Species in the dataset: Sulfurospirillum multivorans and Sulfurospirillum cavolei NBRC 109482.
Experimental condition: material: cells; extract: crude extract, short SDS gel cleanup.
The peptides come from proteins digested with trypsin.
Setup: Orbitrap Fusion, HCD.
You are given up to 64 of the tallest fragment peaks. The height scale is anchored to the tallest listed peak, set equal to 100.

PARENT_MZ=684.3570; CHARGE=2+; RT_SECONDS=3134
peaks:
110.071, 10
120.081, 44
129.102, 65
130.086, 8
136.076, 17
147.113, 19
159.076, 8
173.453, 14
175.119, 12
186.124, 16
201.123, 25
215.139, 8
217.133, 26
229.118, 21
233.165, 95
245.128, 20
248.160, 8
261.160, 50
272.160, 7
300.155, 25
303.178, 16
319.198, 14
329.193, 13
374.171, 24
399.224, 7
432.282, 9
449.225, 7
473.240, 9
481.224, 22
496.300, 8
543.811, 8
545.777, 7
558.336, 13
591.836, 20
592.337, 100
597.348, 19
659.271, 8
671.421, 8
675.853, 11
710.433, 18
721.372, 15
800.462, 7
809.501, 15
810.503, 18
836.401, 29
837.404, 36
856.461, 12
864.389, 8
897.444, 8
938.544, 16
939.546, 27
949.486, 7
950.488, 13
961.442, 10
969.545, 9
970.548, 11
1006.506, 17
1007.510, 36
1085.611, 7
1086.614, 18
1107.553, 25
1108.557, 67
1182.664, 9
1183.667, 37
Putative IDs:
1. FLTGLDSSDITAK - very high, 99%
Monoisotopic mass: 1366.6980 Da; Precursor mass error: +1.0 ppm; Explained intensity: 33%; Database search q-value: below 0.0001; From protein: Large ribosomal subunit protein uL2 (rplB, A0AA86AND8); Organism: Sulfurospirillum multivorans; Observed mass: 1366.699 Da; Stretches of unproven order: F1-L2, S7-D9, T11-A12
What each peak is: imm. F at 120.081, y1-H2O at 129.102, y1-NH3 at 130.086, y1 at 147.113, y2-NH3 at 201.123, a2 at 233.165, b2 at 261.160, internal LTG at 272.160, y3 at 319.198, y4 at 432.282, y7 at 721.372, y8 at 836.401, y9 at 949.486, y10 at 1006.506, y11 at 1107.553